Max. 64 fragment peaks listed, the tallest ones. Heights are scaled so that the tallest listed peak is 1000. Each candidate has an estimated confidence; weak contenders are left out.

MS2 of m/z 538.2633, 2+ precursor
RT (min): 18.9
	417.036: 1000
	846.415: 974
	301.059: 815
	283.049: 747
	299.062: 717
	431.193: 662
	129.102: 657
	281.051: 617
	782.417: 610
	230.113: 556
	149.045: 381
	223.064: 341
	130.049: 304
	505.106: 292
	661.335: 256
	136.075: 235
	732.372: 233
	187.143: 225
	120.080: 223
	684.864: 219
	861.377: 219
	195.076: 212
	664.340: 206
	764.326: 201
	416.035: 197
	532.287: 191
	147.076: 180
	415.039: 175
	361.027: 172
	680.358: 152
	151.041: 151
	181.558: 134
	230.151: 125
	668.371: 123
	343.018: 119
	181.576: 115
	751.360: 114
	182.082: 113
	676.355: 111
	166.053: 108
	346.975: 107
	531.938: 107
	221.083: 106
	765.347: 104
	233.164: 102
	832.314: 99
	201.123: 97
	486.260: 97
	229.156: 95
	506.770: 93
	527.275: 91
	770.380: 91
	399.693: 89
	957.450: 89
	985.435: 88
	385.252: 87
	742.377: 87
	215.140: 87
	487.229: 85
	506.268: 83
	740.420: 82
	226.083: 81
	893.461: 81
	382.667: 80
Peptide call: TQNAEM(+15.99)RPL (firm)
Modified residues: oxidation on M6
Chemical formula: C43H74N14O16S
Explained intensity: 22%
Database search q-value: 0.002
Organism: Homo sapiens
Observed mass: 1074.512 Da
Explained peaks: 846.415 y7, 782.417 y7-CH4SO, 230.113 b2, 661.335 y5, 732.372 y6, 532.287 y4, 668.371 y6-CH4SO, 229.156 y2, 506.770 p-CH4SO(2+) isotope, 957.450 y8-NH3, 385.252 y3, 506.268 p-CH4SO(2+)

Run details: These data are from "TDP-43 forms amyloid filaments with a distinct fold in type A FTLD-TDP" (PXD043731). Source species: Homo sapiens. The proteins underwent chymotrypsin digestion. Instrument: Orbitrap Eclipse (fragmentation by HCD).